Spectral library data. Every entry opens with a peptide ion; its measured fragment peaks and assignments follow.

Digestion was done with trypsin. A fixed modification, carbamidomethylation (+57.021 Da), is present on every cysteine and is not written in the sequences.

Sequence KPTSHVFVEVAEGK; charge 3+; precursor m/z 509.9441
110.071 : 23 immonium H;
113.071 : 45;
120.081 : 68 immonium F;
129.102 : 100 y(1)-H2O;
130.086 : 11 y(1)-NH3;
130.480 : 2;
131.118 : 5;
133.043 : 5;
147.113 : 10 y(1);
161.074 : 17;
171.113 : 9 internal VA;
185.165 : 8;
186.124 : 10 y(2)-H2O;
189.069 : 15;
201.087 : 3 internal AE;
201.124 : 5 internal VE-CO;
204.134 : 58 y(2);
213.161 : 3;
219.149 : 21 internal VF-CO;
225.099 : 5 internal SH;
229.118 : 5 internal VE;
235.119 : 4;
237.134 : 4 internal HV;
247.144 : 12 internal VF;
258.108 : 2 internal AEG;
271.123 : 9;
274.122 : 3;
289.132 : 5;
300.155 : 4 internal EVA;
315.166 : 18 y(3)-H2O;
324.166 : 3 internal SHV;
329.626 : 2;
333.176 : 13 y(3);
362.759 : 2;
376.187 : 4 internal FVE;
381.225 : 11;
387.219 : 3;
395.201 : 4;
399.226 : 3 internal VEVA;
404.213 : 26 y(4);
423.198 : 10 internal PTSH;
475.256 : 5 internal VFVE;
503.284 : 20 y(5);
504.280 : 3;
522.267 : 10 internal PTSHV;
533.284 : 4 b(5)-H2O;
534.270 : 18 b(5)-NH3;
551.295 : 51 b(5);
614.315 : 5 y(6)-H2O;
622.362 : 3;
632.324 : 33 y(6);
650.359 : 10 b(6);
731.392 : 26 y(7);
754.177 : 2;
768.400 : 4;
780.407 : 3 b(7)-NH3;
836.458 : 20;
878.462 : 33 y(8);
880.458 : 4;
897.465 : 3;
977.535 : 5 y(9);
1300.834 : 3;
1372.675 : 3;
1436.477 : 3
Match confidence: confident

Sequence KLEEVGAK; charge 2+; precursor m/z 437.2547
84.085 : 10;
129.101 : 9 y(1)-H2O;
130.084 : 1 y(1)-NH3;
147.113 : 3 y(1);
197.165 : 3;
215.137 : 1;
218.146 : 2 y(2);
224.174 : 1 b(2)-H2O;
225.157 : 2 b(2)-NH3;
242.187 : 1 b(2);
243.130 : 1;
275.170 : 6 y(3);
323.107 : 2;
323.121 : 1;
371.236 : 1 b(3);
374.238 : 7 y(4);
500.265 : 1 b(4);
503.274 : 2 y(5);
503.291 : 3;
599.344 : 1 b(5);
614.299 : 2;
614.320 : 2 y(6)-H2O;
632.326 : 21 y(6);
632.362 : 1;
633.339 : 3;
656.359 : 1 b(6);
699.408 : 1 a(7);
709.379 : 1 b(7)-H2O;
727.404 : 2 b(7);
727.421 : 1;
745.377 : 3;
745.412 : 42 y(7);
755.402 : 1;
856.478 : 21;
870.662 : 2;
873.504 : 100 precursor
Match confidence: confident